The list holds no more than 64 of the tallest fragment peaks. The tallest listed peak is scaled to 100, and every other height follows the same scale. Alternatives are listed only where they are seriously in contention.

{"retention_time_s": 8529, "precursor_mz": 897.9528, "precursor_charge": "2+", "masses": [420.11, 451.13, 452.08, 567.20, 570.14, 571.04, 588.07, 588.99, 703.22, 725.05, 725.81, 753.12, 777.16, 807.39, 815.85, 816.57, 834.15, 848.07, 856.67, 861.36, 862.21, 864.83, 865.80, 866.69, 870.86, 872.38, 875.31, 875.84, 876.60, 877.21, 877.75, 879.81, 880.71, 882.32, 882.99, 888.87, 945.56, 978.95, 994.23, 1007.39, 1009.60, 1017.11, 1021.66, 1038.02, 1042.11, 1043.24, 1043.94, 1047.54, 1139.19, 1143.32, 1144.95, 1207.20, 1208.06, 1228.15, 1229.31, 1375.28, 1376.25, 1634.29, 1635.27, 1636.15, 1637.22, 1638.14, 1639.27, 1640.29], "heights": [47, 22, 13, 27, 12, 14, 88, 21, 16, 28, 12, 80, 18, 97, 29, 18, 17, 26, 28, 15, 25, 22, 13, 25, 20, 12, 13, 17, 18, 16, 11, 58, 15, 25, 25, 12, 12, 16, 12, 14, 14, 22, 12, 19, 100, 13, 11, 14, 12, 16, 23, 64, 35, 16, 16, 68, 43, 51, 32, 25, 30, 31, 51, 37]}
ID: [TMTpro]-DFWPELDQSPTR
P(correct): 95%
Monoisotopic mass: 1793.8909 Da; Mass error: +0.1 ppm; Matched intensity: 40%; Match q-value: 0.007; Neutral mass: 1793.891 Da; Residues the ladder does not order: P4-L6, Q8-R12
Annotation: b1 at 420.11; b2 at 567.20; y5-18 at 570.14; y5-17 at 571.04; y5 at 588.07; y5 isotope at 588.99; y6 at 703.22; a3 at 725.05; b3 at 753.12; parent-18^2 at 888.87; y9 at 1042.11; y9 isotope at 1043.24; b7 at 1207.20; b7 isotope at 1208.06; y10 at 1228.15; y10 isotope at 1229.31; y11 at 1375.28; y11 isotope at 1376.25

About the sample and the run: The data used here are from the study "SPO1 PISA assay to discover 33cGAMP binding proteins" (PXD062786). Source organism: Bacillus phage SPO1. Sample conditions: material: phage-infected cell lysate; extract: soluble protein after heat treatment (PISA); multiplexed conditions: buffer control, 3′3′-cGAMP 200 µM, 3′3′-cGG 200 µM; heat gradient 48–58 °C. The digest was prepared with trypsin. The instrument was Orbitrap Eclipse, and the fragmentation method was CID. MS2 resolution: low (0.5 m/z tolerance).